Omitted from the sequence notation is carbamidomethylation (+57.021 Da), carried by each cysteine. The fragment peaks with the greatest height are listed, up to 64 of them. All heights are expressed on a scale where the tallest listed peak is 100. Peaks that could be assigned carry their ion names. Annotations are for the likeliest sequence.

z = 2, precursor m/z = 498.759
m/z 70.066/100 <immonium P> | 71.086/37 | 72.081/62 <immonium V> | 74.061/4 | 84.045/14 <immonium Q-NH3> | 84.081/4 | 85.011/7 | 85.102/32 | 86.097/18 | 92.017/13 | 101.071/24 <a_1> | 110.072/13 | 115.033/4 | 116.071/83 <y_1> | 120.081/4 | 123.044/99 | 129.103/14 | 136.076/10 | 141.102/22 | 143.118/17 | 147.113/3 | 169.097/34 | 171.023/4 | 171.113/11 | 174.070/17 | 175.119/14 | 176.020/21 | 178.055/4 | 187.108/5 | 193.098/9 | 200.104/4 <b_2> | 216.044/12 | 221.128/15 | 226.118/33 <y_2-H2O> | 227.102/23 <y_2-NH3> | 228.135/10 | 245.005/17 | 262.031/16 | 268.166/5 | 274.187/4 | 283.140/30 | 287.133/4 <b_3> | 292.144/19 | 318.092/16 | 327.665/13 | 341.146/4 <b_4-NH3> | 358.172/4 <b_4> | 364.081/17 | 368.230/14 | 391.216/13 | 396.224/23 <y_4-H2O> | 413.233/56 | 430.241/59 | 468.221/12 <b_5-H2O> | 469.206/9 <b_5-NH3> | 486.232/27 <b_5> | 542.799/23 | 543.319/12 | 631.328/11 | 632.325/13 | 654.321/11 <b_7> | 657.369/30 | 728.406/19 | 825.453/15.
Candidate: QASAQPAVQP
Match probability: 0.99
Modifications: none; Calculated monoisotopic mass: 995.5036 Da; Backbone bonds with an ion: 6 of 9; Protein match: ABC-type transport auxiliary lipoprotein component domain-containing protein (PA3214, Q9HZ26); Organism: Pseudomonas aeruginosa
Probable second peptide in the scan: VAPANLPASR (2+), giving 171.113 b_2, 175.119 y_1, 268.166 b_3, 430.241 y_4, 657.369 y_6, 728.406 y_7, 825.453 y_8

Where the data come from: Derived from Pseudomonas aeruginosa PAO1. Sample details: strain: PAO1; material: cell lysate; medium: iron-starvation medium. Protein digestion was performed with trypsin. The mass spectrometer used for acquisition was Q Exactive.